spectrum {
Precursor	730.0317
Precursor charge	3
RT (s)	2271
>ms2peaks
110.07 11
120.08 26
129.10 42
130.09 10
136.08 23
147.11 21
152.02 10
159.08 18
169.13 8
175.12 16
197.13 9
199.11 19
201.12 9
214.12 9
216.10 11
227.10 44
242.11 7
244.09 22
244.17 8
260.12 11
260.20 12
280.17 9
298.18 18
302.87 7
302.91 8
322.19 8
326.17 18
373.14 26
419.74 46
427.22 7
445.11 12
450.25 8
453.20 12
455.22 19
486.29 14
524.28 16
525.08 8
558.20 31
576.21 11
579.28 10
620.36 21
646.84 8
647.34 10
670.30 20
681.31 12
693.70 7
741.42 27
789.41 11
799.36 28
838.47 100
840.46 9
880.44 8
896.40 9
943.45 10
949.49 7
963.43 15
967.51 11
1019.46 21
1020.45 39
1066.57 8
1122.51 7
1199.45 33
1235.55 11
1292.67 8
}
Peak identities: 147.11: y1 +K | 260.20: y2 +L | 486.29: y4 +PE | 741.42: y7 +PSA | 838.47: y8 +P | 419.74: y8++ | 967.51: y9 +E | 1066.57: y10 +V | 1292.67: y12 +PE | 646.84: y12++ | 244.09: b2 +NE | 373.14: b3 +E | 670.30: b6 +PVT | 896.40: b8 +PE | 1122.51: b10 +PE | 129.10: y1-H2O | 130.09: y1-NH3 | 949.49: y9-H2O | 216.10: a2 | 280.17: int PVT-H2O | 298.18: int PVT | 326.17: int EPV | 427.22: int EPVT | 453.20: int PEPE | 455.22: int EEPV | 524.28: int PVTPE | 579.28: int PPSAPE | 681.31: int PEPEVE | 647.34: y12++ M+1
Proposed sequence: NEEPVTPEPEVEPPSAPELK - almost certain
Calculated monoisotopic mass: 2187.0583 Da
Intensity explained: 50%
Cleavages seen: 11 of 19
Source protein: Thioredoxin domain-containing protein 5 (TXNDC5, Q8NBS9)
Species: Homo sapiens
Specificity: one end was not made by the enzyme
Residues the ladder does not order: N1-E2, P4-T6, P7-E8, P9-E10, P14-A16, P17-E18

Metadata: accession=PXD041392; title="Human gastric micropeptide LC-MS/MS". Source organism: Homo sapiens. The peptides come from proteins digested with trypsin. How were the spectra acquired? On Orbitrap Fusion Lumos, using HCD.